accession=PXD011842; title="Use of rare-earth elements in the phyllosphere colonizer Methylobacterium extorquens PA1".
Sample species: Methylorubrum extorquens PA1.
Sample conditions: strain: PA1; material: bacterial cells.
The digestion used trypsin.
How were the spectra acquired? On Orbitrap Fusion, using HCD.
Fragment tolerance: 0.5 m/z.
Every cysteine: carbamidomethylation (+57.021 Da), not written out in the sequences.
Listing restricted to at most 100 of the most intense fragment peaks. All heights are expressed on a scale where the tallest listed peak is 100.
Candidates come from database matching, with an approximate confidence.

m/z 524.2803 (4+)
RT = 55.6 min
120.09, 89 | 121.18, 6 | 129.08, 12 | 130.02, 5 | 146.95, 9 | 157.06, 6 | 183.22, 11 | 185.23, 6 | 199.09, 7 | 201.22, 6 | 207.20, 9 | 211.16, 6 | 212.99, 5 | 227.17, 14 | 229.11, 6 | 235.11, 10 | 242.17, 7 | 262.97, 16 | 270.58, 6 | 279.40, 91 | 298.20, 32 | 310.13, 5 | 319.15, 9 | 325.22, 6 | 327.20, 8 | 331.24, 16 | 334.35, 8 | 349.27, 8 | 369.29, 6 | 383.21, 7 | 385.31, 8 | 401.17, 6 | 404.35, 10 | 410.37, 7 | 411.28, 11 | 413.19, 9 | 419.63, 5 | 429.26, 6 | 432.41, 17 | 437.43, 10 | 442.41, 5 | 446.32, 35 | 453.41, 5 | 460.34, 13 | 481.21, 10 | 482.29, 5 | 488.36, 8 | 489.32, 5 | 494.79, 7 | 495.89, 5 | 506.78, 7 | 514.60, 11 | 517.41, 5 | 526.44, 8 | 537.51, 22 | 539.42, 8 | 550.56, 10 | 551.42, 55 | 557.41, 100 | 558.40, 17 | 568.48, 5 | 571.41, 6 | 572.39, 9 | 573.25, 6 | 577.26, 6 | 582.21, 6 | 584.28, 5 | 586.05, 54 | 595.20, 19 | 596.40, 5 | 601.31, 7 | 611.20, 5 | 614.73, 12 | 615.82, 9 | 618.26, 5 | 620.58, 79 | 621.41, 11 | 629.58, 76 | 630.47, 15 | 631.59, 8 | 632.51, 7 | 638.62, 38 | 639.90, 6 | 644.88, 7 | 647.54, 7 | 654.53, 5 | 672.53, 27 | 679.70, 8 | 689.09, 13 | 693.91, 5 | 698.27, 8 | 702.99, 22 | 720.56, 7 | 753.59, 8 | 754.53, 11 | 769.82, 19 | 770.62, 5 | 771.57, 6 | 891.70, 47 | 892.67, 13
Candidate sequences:
#1 GRIPGSVSHPLSSFDPEALK, 99%
Modified residues: none
Chemical formula: C93H148N26O29
Explained intensity: 54%
Fragment assignments: 557.41 (y5), 279.40 (y5 2+), 120.09 (Imm-F), 629.58 (b13-H2O 2+), 551.42 (b11 2+), 586.05 (b12-H2O 2+), 891.70 (b9), 638.62 (b13 2+), 446.32 (b9 2+), 672.53 (y6), 702.99 (b14-H2O 2+), 595.20 (b12 2+), 769.82 (b15 2+), 558.40 (y5 isotope), 331.24 (y3), 892.67 (b9 isotope), 460.34 (y4), 129.08 (y1-H2O), 754.53 (b8), 481.21 (b5), 334.35 (b7 2+), 539.42 (y5-H2O), 327.20 (b3), 568.48 (b6)